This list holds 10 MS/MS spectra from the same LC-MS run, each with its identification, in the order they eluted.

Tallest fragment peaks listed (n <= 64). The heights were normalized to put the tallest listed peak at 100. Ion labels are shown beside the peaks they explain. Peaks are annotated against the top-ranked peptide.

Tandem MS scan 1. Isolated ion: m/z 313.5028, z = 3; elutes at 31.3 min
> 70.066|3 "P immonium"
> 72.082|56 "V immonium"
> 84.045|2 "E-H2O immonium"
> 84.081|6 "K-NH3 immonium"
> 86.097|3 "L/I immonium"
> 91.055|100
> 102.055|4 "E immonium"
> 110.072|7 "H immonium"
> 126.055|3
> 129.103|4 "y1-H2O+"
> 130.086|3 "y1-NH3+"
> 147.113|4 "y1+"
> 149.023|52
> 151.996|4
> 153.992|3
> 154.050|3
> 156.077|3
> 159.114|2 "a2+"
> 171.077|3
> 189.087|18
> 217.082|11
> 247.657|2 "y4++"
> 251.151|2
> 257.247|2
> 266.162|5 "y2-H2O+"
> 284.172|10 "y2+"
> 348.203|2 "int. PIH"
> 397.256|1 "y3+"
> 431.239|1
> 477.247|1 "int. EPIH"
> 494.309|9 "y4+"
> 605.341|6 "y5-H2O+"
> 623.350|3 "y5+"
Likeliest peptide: VSEEPIHK - 0.99
Error: -0.3 ppm
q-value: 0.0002
Organism: Saccharomyces cerevisiae
Measured neutral mass: 937.487 Da

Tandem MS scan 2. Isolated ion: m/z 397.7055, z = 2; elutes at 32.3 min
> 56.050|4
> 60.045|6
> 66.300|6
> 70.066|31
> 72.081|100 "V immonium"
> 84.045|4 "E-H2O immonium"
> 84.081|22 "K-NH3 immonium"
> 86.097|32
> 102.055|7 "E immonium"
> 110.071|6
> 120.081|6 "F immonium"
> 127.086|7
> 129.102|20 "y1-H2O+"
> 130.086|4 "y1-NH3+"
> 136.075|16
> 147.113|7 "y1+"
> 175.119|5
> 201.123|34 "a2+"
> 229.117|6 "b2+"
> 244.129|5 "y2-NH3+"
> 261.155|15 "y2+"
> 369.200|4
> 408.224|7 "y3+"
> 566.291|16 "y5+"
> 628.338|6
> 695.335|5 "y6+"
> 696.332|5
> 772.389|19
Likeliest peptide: VEGTFNK - 0.98
Error: -0.7 ppm
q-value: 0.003
Organism: Saccharomyces cerevisiae
Measured neutral mass: 793.396 Da

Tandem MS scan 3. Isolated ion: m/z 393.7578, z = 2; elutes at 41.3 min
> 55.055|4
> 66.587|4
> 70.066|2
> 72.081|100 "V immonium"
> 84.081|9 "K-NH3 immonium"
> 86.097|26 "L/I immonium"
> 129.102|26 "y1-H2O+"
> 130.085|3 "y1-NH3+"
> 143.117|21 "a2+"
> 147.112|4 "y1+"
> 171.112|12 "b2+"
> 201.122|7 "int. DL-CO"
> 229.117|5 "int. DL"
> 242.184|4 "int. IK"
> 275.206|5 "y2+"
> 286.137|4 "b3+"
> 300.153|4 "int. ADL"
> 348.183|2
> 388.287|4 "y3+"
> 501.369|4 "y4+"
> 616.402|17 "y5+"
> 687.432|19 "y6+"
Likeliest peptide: VADLIKK - 0.99
Error: -0.1 ppm
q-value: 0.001
Measured neutral mass: 785.501 Da

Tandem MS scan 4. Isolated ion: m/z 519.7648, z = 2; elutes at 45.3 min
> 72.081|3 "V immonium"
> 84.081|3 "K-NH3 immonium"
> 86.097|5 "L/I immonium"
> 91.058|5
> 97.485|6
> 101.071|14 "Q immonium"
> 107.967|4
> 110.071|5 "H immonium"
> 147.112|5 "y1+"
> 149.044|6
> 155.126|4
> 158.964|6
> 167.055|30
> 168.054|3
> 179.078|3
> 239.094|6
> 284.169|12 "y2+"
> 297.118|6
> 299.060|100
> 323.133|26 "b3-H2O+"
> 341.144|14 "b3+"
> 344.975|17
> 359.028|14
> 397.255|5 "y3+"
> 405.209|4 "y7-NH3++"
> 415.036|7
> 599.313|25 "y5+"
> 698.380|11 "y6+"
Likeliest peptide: (-17.03)-QTQVSDIHK - 0.99
Error: +0.8 ppm
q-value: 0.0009
Organism: Saccharomyces cerevisiae
Measured neutral mass: 1037.515 Da

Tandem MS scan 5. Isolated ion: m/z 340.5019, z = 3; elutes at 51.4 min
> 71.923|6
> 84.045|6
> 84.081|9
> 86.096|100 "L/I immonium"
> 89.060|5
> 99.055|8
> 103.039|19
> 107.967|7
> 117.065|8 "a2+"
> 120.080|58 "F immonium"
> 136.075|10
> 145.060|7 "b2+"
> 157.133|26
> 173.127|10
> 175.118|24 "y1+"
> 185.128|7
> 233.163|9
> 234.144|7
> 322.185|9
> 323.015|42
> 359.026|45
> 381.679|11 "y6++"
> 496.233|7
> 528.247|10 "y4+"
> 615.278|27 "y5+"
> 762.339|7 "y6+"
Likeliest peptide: GSIFSTHDR - 0.99
Error: +0.6 ppm
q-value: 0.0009
Organism: Saccharomyces cerevisiae
Measured neutral mass: 1018.484 Da

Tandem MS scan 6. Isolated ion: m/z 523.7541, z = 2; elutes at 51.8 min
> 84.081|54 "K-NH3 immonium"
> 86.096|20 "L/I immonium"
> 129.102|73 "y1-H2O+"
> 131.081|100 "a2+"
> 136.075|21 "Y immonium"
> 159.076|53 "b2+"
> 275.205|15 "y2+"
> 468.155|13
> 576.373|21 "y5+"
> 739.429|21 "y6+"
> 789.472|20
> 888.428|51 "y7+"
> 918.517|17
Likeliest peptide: SAC(+45.99)YTSLKK - 0.99
Error: +0.0 ppm
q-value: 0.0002
Organism: Saccharomyces cerevisiae
Measured neutral mass: 1045.494 Da

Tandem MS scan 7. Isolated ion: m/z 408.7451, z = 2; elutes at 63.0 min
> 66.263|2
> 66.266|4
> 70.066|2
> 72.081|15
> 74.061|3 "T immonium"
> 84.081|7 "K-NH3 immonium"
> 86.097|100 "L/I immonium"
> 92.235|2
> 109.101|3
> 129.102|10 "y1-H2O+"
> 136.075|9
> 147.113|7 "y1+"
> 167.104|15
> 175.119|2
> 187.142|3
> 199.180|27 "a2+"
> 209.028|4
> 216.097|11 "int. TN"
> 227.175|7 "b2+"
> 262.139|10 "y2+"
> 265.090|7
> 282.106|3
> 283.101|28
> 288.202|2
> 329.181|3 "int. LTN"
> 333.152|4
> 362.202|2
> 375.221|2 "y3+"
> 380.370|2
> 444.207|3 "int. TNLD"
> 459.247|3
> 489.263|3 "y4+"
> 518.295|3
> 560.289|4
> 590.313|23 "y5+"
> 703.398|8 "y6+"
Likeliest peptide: LLTNLDK - 0.99
Error: +0.5 ppm
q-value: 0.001
Organism: Saccharomyces cerevisiae
Measured neutral mass: 815.476 Da

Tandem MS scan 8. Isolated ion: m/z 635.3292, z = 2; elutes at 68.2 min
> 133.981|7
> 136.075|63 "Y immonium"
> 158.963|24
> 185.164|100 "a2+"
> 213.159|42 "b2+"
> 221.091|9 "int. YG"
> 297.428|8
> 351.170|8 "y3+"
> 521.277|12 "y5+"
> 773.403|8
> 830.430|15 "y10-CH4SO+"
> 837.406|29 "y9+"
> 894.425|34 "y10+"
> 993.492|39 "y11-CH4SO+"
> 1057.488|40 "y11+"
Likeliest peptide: LVYGGGTTGLM(+15.99)GK - 0.90
Error: +0.3 ppm
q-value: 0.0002
Organism: Saccharomyces cerevisiae
Measured neutral mass: 1268.644 Da

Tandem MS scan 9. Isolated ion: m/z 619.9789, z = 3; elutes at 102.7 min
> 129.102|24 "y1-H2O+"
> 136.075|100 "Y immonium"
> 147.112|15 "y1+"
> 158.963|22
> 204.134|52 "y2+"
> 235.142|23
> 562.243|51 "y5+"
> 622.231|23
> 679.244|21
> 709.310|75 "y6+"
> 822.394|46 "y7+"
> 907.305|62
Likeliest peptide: TDKIYNTSIIFNEDGK - 0.90
Error: -0.4 ppm
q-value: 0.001
Organism: Saccharomyces cerevisiae
Measured neutral mass: 1856.915 Da

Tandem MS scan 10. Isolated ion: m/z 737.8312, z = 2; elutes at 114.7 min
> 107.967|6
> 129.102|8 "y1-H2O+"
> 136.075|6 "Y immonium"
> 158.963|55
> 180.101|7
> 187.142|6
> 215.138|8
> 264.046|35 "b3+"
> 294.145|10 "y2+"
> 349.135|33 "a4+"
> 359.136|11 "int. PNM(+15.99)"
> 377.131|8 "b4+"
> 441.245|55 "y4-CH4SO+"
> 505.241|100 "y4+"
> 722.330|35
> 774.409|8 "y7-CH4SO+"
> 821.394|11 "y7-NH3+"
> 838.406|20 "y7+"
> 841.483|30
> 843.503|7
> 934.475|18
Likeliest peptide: C(+45.99)GGLLM(+15.99)YGIPNM(+15.99)K - 0.90
Error: -0.7 ppm
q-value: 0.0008
Organism: Saccharomyces cerevisiae
Measured neutral mass: 1473.648 Da

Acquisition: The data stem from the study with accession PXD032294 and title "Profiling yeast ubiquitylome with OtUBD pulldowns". Origin (species): Saccharomyces cerevisiae. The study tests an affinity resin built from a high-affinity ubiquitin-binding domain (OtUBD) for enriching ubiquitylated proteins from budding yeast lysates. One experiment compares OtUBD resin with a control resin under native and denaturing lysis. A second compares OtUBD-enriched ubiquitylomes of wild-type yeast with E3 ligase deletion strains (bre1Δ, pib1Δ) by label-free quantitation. Proteins were subjected to digestion with trypsin. Instrument: Q Exactive.